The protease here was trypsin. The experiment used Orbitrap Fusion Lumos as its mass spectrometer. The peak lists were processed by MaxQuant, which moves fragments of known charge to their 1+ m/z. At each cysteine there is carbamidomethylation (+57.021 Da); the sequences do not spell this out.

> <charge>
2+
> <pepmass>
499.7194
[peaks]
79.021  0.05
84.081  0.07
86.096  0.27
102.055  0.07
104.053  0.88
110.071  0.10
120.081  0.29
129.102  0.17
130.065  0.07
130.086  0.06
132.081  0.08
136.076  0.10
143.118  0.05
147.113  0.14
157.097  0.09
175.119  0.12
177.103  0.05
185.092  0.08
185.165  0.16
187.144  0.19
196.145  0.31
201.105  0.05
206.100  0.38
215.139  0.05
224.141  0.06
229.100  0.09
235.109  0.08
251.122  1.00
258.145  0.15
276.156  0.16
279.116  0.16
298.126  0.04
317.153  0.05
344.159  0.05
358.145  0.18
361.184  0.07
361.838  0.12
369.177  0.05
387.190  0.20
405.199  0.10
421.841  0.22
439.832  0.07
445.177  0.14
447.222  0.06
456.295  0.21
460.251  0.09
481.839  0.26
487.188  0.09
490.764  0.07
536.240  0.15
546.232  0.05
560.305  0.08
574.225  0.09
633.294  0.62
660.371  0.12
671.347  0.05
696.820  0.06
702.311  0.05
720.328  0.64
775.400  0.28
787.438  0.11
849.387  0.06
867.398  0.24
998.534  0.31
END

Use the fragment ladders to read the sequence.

Precursor at m/z 499.7194 and 2+, hence neutral mass 997.424 Da.

The y-ion series, read from the C-terminus, with a start of 19.018 (water plus a proton):
y1 147.113: +128.095 = K
y2 276.156: +129.043 = E
y3 405.199: +129.043 = E
y4 536.240: +131.041 = M
y5 633.294: +97.054 = P
y6 720.328: +87.034 = S
y7 867.398: +147.070 = F
Gap from the last y ion to MH+: 131.03 = M

Calculated mass 997.425 Da; matched peptide MFSPMEEK.

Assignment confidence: 99%
Peak assignments: 84.081 [Imm-K-NH3], 102.055 [Imm-E], 104.053 [Imm-M], 120.081 [Imm-F], 129.102 [y1-H2O], 130.086 [y1-NH3], 147.113 [y1], 157.097 [int SP-CO], 185.092 [int SP], 201.105 [int PM-CO], 229.100 [int PM], 235.109 [int FS], 251.122 [a2], 258.145 [y2-H2O], 276.156 [y2], 279.116 [b2], 317.153 [y5²⁺], 358.145 [int PME], 387.190 [y3-H2O], 405.199 [y3], 445.177 [int SPME], 487.188 [int PMEE], 536.240 [y4], 633.294 [y5], 702.311 [y6-H2O], 720.328 [y6], 849.387 [y7-H2O], 867.398 [y7]